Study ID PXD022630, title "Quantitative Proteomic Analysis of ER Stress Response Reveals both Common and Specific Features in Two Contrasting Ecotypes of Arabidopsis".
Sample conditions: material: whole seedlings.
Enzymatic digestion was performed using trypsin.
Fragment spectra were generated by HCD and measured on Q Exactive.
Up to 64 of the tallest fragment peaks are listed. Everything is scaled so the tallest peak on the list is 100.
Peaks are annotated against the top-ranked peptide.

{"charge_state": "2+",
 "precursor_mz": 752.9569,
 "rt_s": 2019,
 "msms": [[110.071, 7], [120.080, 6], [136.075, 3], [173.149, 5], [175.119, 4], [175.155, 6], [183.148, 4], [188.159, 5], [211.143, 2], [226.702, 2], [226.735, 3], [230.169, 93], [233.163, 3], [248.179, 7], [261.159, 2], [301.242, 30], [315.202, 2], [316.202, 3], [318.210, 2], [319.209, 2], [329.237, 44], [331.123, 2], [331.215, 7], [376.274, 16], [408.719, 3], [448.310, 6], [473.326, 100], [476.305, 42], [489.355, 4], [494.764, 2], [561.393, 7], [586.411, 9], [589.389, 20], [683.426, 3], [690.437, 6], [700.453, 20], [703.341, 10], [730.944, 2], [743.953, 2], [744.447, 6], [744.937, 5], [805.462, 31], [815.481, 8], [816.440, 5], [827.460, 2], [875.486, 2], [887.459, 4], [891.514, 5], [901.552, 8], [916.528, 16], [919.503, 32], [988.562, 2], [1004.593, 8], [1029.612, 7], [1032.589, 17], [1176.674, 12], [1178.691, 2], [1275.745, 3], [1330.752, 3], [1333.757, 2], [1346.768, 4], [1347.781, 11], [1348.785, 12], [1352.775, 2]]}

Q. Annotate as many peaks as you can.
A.
376.274,y1+
473.326,y2+
586.411,y3+
700.453,y4+
815.481,y5+
916.528,y6+
1029.612,y7+
1176.674,y8+
329.237,b1+
476.305,b2+
589.389,b3+
690.437,b4+
805.462,b5+
919.503,b6+
1032.589,b7+
683.426,y4-NH3+
301.242,a1+
448.310,a2+
561.393,a3+
891.514,a6+
1004.593,a7+
743.953,precursor-H2O++
744.447,precursor-NH3++
183.148,internal-LP-CO
211.143,internal-LP
233.163,internal-FI-CO
261.159,internal-FI
331.123,internal-TDN
120.080,F immonium
230.169,cleaved tag
744.937,precursor-NH3++ isotope

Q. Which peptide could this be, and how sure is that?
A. (+229.16)-VFITDNLPK(+229.16) (0.99)

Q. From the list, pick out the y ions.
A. y1, y2, y3, y4, y5, y6, y7 and y8.